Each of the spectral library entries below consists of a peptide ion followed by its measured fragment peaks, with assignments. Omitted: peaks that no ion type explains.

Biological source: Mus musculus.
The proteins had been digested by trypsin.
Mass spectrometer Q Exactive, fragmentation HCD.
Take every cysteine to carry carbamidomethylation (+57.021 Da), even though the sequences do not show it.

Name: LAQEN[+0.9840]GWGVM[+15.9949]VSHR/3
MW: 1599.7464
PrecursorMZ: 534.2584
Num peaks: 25
157.1340 100 a2
159.0924 53 imm. W
175.1196 89 y1
185.1292 73 b2
291.1640 13 y5-CH4SO++
312.1792 32 y2
313.1869 29 b3
323.1628 22 y5++
369.2099 18 y7-CH4SO++
399.2112 56 y3
401.2037 18 y7++
485.7321 14 y8-NH3++
494.2473 20 y8++
498.2797 32 y4
522.7571 43 y9++
580.2727 36 y10++
581.3152 46 y5-CH4SO
635.7849 24 y11-H2O++
645.3141 75 y5
699.8151 21 y12-H2O++
700.3112 39 y12-NH3++
737.4085 33 y7-CH4SO
744.3403 26 y13++
801.4001 73 y7
1095.5358 16 y10-CH4SO
Estimated confidence: 0.99

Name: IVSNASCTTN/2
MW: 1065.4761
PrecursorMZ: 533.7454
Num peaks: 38
74.0603 21 imm. T
86.0966 45 imm. L/I
87.0555 17 imm. N
116.0342 2 y1-NH3
133.0435 5 imm. C(cam)
133.0608 100 y1
158.0918 2 NA-CO internal
159.1125 1 VS-CO internal
175.1068 2 TT-CO internal
185.0923 4 TT-H2O internal
185.1648 44 a2
186.0877 2 NA internal
187.1080 2 VS internal
202.0823 6 SN internal
203.1026 5 TT internal
213.1597 23 b2
216.0977 4 y2-H2O
217.0817 8 y2-NH3
234.1087 22 y2
248.0700 3 SC internal
255.1093 2 SNA-H2O internal
262.0855 3 CT internal
273.1194 9 SNA internal
300.1911 2 b3
317.1453 2 y3-H2O
335.1557 2 y3
349.1163 1 SCT internal
360.1521 4 SNAS internal
372.1872 5 VSNA internal
414.2382 1 b4
433.1526 1 NASC internal
457.2762 2 a5
468.2422 2 b5-NH3
477.1744 1 y4-H2O
485.2712 6 b5
495.1862 3 y4
554.2921 2 b6-H2O
555.2794 2 b6-NH3
Estimated confidence: 0.99